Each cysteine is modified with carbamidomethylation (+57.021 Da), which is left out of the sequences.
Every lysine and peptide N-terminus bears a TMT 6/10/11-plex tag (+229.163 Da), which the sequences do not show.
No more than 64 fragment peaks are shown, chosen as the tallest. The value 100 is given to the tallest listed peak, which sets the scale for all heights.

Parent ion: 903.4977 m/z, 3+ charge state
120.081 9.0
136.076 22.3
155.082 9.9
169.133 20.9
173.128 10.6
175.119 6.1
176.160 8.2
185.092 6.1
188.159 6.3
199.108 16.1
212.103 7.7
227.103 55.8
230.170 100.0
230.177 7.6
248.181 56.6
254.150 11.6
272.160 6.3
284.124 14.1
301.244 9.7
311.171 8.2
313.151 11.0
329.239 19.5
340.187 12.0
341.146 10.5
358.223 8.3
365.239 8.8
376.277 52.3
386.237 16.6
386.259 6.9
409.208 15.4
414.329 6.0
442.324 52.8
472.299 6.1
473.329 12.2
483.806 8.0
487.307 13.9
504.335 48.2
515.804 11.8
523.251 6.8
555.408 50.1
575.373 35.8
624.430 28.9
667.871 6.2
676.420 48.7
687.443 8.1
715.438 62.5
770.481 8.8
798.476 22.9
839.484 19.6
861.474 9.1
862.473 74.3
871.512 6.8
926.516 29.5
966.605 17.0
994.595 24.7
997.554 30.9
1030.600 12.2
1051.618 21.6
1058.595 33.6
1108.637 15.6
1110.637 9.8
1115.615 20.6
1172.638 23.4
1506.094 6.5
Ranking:
1. VLICM[+15.9949]PVGGPELSLASYTAQK (99%)
Modifications: oxidation on M5; Molecular formula: C115[13C]8H204N26[15N]2O35S2; Calculated mass: 2707.4694 Da; Source protein: Phosphatase and actin regulator (Phactr1, A0A8I5XW51); Location: 314-334; Order not shown by the fragments: P6-V7, P10-S13
Marked peaks:
120.081 9.0 = ?
136.076 22.3 = Imm-Y
155.082 9.9 = int. GP
169.133 20.9 = ?
173.128 10.6 = ?
175.119 6.1 = ?
176.160 8.2 = ?
185.092 6.1 = ?
188.159 6.3 = ?
199.108 16.1 = int. PE-CO
212.103 7.7 = int. GGP
227.103 55.8 = int. PE
230.170 100.0 = intact tag
230.177 7.6 = ?
248.181 56.6 = ?
254.150 11.6 = int. PVG
272.160 6.3 = int. SLA
284.124 14.1 = int. GPE
301.244 9.7 = a1+
311.171 8.2 = int. PVGG
313.151 11.0 = ?
329.239 19.5 = b1+
340.187 12.0 = int. PEL
341.146 10.5 = int. GGPE
358.223 8.3 = ?
365.239 8.8 = ?
376.277 52.3 = y1+
386.237 16.6 = ?
386.259 6.9 = ?
409.208 15.4 = ?
414.329 6.0 = a2+
442.324 52.8 = b2+
472.299 6.1 = ?
473.329 12.2 = ?
483.806 8.0 = ?
487.307 13.9 = y2-NH3+
504.335 48.2 = y2+
515.804 11.8 = ?
523.251 6.8 = ?
555.408 50.1 = b3+
575.373 35.8 = y3+
624.430 28.9 = ?
667.871 6.2 = ?
676.420 48.7 = y4+
687.443 8.1 = a4+
715.438 62.5 = b4+
770.481 8.8 = ?
798.476 22.9 = b5-CH4SO+
839.484 19.6 = y5+
861.474 9.1 = ?
862.473 74.3 = b5+
871.512 6.8 = ?
926.516 29.5 = y6+
966.605 17.0 = ?
994.595 24.7 = b7-CH4SO+
997.554 30.9 = y7+
1030.600 12.2 = a7+
1051.618 21.6 = b8-CH4SO+
1058.595 33.6 = b7+
1108.637 15.6 = b9-CH4SO+
1110.637 9.8 = y8+
1115.615 20.6 = b8+
1172.638 23.4 = b9+
1506.094 6.5 = ?

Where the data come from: The sample analysed here came from Rattus norvegicus. Sample conditions: material: whole brain. The protease used was trypsin. Precursors were fragmented using HCD; instrument: Orbitrap Fusion.